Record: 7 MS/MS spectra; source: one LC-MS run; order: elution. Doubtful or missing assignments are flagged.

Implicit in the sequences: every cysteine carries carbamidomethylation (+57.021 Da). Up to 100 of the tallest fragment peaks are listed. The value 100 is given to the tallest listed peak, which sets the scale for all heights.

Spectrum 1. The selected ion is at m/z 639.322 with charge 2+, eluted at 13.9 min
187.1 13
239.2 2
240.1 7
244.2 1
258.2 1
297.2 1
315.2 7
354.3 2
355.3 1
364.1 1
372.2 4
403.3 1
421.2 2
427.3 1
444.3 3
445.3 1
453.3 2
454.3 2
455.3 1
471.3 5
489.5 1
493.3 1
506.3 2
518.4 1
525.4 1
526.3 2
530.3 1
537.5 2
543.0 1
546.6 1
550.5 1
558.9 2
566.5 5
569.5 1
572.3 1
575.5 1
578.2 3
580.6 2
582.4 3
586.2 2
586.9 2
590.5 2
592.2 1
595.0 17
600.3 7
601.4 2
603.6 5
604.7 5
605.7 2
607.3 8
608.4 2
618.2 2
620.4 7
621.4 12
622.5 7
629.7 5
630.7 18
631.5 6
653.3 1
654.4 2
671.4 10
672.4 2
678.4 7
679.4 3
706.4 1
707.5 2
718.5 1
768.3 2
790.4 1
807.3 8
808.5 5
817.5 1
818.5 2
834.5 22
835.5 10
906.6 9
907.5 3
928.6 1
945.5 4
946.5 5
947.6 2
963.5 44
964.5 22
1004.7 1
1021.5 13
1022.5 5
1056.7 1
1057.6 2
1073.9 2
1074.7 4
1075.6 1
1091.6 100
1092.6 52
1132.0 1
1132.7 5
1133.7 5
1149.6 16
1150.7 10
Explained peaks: 187.1 (y2); 240.1 (b2-17); 315.2 (y3); 372.2 (b3); 444.3 (y4); 445.3 (y4 iso1); 471.3 (b4); 582.4 (b5-18); 595.0 (b10^2); 600.3 (b5); 601.4 (b5 iso1); 607.3 (y5); 608.4 (y5 iso1); 671.4 (b6); 672.4 (b6 iso1); 678.4 (y6); 679.4 (y6 iso1); 807.3 (y7); 808.5 (y7 iso1); 834.5 (b7); 835.5 (b7 iso1); 906.6 (y8); 907.5 (y8 iso1); 945.5 (b8-18); 946.5 (b8-17); 947.6 (b8-17 iso1); 963.5 (b8); 964.5 (b8 iso1); 1021.5 (y9); 1022.5 (y9 iso1); 1091.6 (b9); 1092.6 (b9 iso1); 1149.6 (y10); 1150.7 (y10 iso1)
First choice: KQDVEAYEKPA
Match probability: 0.99

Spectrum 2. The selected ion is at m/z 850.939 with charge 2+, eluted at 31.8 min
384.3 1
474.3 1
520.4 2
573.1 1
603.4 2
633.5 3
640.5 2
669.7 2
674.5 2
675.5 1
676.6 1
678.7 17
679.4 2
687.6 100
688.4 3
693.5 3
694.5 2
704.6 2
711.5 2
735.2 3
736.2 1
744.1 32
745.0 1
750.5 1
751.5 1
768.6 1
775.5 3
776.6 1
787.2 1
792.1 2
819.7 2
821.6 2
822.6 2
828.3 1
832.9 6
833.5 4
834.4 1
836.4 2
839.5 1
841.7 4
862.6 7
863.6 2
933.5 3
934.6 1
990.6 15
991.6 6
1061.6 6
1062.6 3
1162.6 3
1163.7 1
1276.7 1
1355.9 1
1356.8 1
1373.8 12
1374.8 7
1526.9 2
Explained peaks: 474.3 (y4); 603.4 (y5); 674.5 (y6); 678.7 (y14-18^2); 687.6 (y14^2); 693.5 (b7-18); 735.2 (y15-18^2); 744.1 (y15^2); 775.5 (y7); 776.6 (y7 iso1); 821.6 (b9-18); 839.5 (b9); 862.6 (y8); 863.6 (y8 iso1); 933.5 (y9); 934.6 (y9 iso1); 990.6 (y10); 991.6 (y10 iso1); 1061.6 (y11); 1062.6 (y11 iso1); 1162.6 (y12); 1163.7 (y12 iso1); 1373.8 (y14); 1374.8 (y14 iso1); 1526.9 (b16)
First choice: TLLPNTAGASTAEEAVR
Match probability: 0.99

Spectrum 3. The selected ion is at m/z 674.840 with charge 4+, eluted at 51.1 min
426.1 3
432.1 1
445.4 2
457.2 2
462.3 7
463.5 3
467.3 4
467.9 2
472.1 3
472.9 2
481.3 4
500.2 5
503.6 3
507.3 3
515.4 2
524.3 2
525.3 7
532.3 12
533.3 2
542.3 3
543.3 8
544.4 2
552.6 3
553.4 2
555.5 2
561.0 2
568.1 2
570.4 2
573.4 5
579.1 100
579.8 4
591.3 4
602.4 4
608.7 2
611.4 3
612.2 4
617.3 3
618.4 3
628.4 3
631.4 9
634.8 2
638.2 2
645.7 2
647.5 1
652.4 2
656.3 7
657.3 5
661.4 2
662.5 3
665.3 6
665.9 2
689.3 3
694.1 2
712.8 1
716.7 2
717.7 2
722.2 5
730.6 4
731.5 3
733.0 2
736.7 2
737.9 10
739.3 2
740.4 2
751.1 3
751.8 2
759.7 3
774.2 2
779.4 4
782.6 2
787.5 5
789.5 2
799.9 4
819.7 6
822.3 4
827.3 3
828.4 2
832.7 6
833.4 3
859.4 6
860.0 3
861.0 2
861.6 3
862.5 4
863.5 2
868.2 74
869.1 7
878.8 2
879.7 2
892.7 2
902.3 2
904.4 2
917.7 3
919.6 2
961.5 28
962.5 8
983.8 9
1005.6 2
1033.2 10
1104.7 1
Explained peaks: 500.2 (b5); 532.3 (y5); 533.3 (y5 iso1); 579.1 (y15^3); 628.4 (b6); 631.4 (y6); 737.9 (y13^2); 862.5 (b8); 863.5 (b8 iso1); 868.2 (y15^2); 961.5 (b9); 962.5 (b9 iso1); 983.8 (b17^2); 1033.2 (b18^2)
First choice: AENNAKSFVPYMDKIQEVVSNVGR as its M+1 isotope
Match probability: 0.65
Next best: AENNAKSFVPYMDKIQ(+0.98)EVVSNVGR 0.20; something else 0.15

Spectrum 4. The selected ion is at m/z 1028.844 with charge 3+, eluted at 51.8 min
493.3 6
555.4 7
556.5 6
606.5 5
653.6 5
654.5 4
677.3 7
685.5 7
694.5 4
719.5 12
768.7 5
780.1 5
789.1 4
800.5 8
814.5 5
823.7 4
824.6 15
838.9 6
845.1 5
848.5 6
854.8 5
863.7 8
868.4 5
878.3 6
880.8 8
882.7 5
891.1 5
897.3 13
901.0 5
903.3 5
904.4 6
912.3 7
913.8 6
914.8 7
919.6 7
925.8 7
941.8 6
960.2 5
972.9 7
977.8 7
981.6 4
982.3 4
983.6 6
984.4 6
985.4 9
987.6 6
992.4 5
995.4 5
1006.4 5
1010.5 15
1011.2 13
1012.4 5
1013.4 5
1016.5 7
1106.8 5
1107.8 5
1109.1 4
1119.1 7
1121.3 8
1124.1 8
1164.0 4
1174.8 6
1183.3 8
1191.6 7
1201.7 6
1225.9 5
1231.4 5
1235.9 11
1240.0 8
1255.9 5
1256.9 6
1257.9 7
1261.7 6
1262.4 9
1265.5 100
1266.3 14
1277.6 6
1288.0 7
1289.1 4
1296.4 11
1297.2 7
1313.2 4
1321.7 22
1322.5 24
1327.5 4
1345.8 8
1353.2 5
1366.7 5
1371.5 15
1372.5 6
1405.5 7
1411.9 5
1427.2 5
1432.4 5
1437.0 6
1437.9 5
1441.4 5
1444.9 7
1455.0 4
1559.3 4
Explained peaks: 493.3 (y4); 555.4 (b6); 606.5 (y5); 719.5 (y6 or b14^2); 824.6 (y14^2); 848.5 (y7); 1183.3 (b22^2); 1240.0 (b23^2); 1265.5 (y22^2); 1296.4 (b24^2); 1322.5 (y23^2); 1371.5 (y24^2)
First choice: GGDIVLPSVKIEN(+0.98)NPEGEEEEELINFGR
Match probability: 0.50
Next best: GGDIVLPSVKIENN(+0.98)PEGEEEEELINFGR 0.25; GGDIVLPSVKIENNPEGEEEEELINFGR as its M+1 isotope 0.20

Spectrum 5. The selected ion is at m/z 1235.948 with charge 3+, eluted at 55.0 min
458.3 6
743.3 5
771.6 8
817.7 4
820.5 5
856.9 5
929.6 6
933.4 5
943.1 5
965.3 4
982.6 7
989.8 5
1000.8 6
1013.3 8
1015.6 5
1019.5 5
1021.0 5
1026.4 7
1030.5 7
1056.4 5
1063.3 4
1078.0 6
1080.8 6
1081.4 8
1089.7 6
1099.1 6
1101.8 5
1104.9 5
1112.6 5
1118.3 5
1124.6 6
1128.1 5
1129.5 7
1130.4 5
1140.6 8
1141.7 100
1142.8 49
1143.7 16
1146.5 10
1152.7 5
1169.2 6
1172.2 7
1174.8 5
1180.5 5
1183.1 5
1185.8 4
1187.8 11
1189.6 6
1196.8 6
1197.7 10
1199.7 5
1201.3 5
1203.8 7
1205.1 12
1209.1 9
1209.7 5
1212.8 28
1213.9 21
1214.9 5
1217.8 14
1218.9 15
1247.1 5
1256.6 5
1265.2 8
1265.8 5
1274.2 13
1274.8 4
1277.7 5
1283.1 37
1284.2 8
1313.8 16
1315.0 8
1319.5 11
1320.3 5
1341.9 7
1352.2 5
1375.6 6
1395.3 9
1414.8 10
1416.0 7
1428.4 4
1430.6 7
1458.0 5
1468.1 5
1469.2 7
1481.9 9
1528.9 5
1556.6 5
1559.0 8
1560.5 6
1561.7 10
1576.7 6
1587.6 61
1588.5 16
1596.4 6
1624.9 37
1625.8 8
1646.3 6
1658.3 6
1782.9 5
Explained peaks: 458.3 (y3); 989.8 (b9); 1141.7 (y10); 1142.8 (y10 iso1); 1146.5 (b20^2); 1212.8 (y11); 1213.9 (y11 iso1); 1218.9 (a11); 1274.2 (b23-18^2); 1283.1 (b23^2); 1313.8 (y12); 1315.0 (y12 iso1); 1414.8 (y13); 1416.0 (y13 iso1); 1624.9 (b30^2)
First choice: N(+0.98)YDPAVKISKEEMTEILEEATTAPSSVNAQPWR
Match probability: 0.75
Next best: NYDPAVKISKEEMTEILEEATTAPSSVNAQPWR as its M+1 isotope 0.10; something else 0.15

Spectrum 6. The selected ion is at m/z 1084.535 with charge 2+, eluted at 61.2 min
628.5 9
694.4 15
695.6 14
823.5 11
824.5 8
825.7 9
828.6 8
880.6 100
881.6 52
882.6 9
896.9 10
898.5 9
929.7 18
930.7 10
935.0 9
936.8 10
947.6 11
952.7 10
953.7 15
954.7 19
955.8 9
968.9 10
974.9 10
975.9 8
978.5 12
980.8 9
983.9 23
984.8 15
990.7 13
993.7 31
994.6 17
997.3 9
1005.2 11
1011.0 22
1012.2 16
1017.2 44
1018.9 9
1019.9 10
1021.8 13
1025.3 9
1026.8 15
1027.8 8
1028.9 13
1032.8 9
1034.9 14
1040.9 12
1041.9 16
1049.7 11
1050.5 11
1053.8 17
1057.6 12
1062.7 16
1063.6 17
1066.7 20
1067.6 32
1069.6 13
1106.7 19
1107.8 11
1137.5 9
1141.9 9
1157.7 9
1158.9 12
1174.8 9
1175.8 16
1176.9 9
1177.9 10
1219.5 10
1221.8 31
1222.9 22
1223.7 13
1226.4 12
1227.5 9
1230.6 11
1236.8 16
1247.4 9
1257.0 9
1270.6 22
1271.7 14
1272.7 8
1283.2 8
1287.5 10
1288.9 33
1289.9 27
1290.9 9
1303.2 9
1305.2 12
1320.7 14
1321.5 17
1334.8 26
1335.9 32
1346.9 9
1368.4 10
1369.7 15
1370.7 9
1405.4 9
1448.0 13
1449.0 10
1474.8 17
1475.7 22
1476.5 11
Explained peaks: 694.4 (y5); 823.5 (y6); 880.6 (y7); 881.6 (y7 iso1); 947.6 (b9); 993.7 (y8); 994.6 (y8 iso1); 1062.7 (b10); 1106.7 (y9); 1107.8 (y9 iso1); 1157.7 (b11-18); 1175.8 (b11); 1176.9 (b11 iso1); 1221.8 (y10); 1222.9 (y10 iso1); 1288.9 (b12); 1289.9 (b12 iso1); 1334.8 (y11); 1448.0 (y12); 1449.0 (y12 iso1); 1474.8 (b14)
First choice: GFGSDQEILDLIGENEYLR
Match probability: 0.99

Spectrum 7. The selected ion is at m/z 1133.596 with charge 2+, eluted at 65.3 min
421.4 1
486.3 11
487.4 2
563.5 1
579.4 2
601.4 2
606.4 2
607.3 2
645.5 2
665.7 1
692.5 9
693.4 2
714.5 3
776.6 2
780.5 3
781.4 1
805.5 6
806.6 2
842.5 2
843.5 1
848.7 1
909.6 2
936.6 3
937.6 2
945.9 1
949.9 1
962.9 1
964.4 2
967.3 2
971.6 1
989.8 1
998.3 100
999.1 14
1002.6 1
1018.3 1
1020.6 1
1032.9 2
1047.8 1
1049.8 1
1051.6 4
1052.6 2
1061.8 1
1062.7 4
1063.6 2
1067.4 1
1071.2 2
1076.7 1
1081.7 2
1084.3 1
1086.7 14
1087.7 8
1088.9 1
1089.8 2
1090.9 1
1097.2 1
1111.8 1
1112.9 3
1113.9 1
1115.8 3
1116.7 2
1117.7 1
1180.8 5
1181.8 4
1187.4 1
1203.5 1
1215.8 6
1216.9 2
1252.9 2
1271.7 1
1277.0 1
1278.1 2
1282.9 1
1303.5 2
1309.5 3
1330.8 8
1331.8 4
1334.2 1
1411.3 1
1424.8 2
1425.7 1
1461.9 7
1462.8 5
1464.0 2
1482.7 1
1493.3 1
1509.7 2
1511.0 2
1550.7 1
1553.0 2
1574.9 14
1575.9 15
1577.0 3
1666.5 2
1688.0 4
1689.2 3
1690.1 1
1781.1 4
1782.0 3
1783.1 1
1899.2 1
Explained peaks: 486.3 (y4); 487.4 (y4 iso1); 579.4 (b6); 601.4 (y5); 692.5 (b7); 693.4 (b7 iso1); 714.5 (y6); 805.5 (b8); 806.6 (b8 iso1); 936.6 (b9); 937.6 (b9 iso1); 998.3 (y18^2); 1051.6 (b10); 1052.6 (b10 iso1); 1062.7 (y19^2); 1086.7 (y10); 1087.7 (y10 iso1); 1180.8 (b11); 1181.8 (b11 iso1); 1215.8 (y11); 1216.9 (y11 iso1); 1330.8 (y12); 1331.8 (y12 iso1); 1461.9 (y13); 1462.8 (y13 iso1); 1553.0 (b15); 1574.9 (y14); 1575.9 (y14 iso1); 1688.0 (y15); 1689.2 (y15 iso1); 1781.1 (b17); 1782.0 (b17 iso1)
First choice: AAEPPLILMDEPFGALDPITR
Match probability: 0.99

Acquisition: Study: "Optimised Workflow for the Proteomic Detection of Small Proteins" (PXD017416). The origin of the sample is Bacillus subtilis subsp. subtilis str. 168. Cells sonicated; optional small-protein enrichment on 8.5 nm pore styrene-divinylbenzene resin; TCEP/iodoacetamide; digestion with trypsin, Lys-C or Arg-C (RapiGest in main experiment); C18 tips; nanoLC C18 20 cm; top20 CID on Orbitrap Elite or top10 HCD on Q Exactive. The sample: strain: 168 trp+; material: cells (intracellular proteins); extract: Arg-C digest; method: LTQ Orbitrap Elite, CID. For digestion, trypsin was used. Note that fragmentation was by CID. Fragment tolerance: 0.5 m/z.